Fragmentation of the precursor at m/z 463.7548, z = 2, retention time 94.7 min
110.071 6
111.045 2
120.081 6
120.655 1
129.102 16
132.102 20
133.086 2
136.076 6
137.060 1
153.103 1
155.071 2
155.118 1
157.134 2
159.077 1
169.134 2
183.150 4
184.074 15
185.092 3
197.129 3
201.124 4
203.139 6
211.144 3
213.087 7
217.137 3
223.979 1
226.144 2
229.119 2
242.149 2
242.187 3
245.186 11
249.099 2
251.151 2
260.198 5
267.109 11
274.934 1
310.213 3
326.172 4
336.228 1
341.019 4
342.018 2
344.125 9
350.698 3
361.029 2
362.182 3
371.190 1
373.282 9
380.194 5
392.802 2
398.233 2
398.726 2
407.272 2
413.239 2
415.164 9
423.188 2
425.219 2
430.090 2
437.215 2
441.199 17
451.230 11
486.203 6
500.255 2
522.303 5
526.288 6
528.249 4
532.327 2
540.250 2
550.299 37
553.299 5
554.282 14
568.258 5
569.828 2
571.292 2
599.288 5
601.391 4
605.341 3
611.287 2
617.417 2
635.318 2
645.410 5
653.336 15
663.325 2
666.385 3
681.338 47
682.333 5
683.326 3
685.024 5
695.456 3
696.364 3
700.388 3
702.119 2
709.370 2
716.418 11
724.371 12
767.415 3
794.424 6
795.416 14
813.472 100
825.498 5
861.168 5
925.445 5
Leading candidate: LPVPMDAAL [strong, 90%]
Modified residues: none; Elemental formula: C42H71N9O12S; Calculated monoisotopic mass: 925.4943 Da; Bond coverage: 6 of 8; Order not shown by the fragments: L1-P2, M5-D6
Peak annotations: 132.102 (y1), 653.336 (b6), 795.416 (b8), 724.371 (b7), 203.139 (y2), 599.288 (y6-H2O), 183.150 (a2), 211.144 (b2), 767.415 (a8), 310.213 (b3), 635.318 (b6-H2O), 407.272 (b4), 371.190 (y4-H2O)

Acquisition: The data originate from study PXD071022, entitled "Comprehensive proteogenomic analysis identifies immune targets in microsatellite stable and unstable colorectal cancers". Taxonomy: Homo sapiens. Experimental condition: material: primary tumor tissue (large intestine); clinical group: colorectal adenocarcinoma; extract: HLA class I peptides (W6/32 immunoprecipitation). The peptides were not produced by a protease digestion step. Recorded on Orbitrap Ascend.